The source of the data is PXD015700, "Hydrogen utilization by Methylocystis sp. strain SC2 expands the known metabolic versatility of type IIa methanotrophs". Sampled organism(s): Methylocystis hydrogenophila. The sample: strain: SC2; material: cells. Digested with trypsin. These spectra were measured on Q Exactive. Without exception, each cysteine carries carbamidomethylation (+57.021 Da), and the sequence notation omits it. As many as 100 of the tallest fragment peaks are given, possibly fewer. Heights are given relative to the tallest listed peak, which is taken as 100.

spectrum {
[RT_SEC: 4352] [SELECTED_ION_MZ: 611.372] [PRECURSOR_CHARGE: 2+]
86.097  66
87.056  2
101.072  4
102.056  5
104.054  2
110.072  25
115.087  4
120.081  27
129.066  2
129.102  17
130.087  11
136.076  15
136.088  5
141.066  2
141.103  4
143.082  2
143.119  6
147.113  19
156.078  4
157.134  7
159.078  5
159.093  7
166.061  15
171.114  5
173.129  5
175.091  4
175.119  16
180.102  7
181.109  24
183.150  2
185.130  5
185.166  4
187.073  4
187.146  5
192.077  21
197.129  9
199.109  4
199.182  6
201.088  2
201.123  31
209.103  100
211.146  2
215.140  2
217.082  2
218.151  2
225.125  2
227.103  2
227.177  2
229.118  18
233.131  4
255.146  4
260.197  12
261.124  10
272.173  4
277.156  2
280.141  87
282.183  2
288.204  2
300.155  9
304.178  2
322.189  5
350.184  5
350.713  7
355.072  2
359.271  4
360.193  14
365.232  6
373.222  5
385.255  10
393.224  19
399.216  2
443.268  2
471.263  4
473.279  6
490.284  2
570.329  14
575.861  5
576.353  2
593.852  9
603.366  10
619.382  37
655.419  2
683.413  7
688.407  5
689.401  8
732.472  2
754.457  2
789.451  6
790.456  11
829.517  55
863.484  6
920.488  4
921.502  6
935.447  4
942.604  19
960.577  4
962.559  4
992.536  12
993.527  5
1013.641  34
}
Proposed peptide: AHALPLPYVLK (confidence 0.99)
Molecular formula: C60H96N14O13
Calculated monoisotopic mass: 1220.7281 Da
Bonds covered: 10 of 10
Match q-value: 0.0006
Order taken from the database: none
Matched peaks: Imm-L/I = 86.097; Imm-H = 110.072; y1-H2O = 129.102; y1-NH3 = 130.087; Imm-Y = 136.076; y1 = 147.113; int(AL-CO) = 157.134; a2 = 181.109; int(LP-CO) = 183.150; int(AL) = 185.130; b2 = 209.103; int(LP) = 211.146; int(PY-CO) = 233.131; y2 = 260.197; int(PY) = 261.124; b3 = 280.141; int(ALP) = 282.183; int(HAL) = 322.189; b7++ = 350.713; y3 = 359.271; int(PYV) = 360.193; a4 = 365.232; b4 = 393.224; int(PLPY) = 471.263; int(LPYV) = 473.279; b5 = 490.284; int(PLPYV) = 570.329; y10++ = 575.861; b6 = 603.366; y5 = 619.382; int(PLPYVL) = 683.413; y6 = 732.472; y7 = 829.517; b8 = 863.484; y8 = 942.604; b9 = 962.559; y9 = 1013.641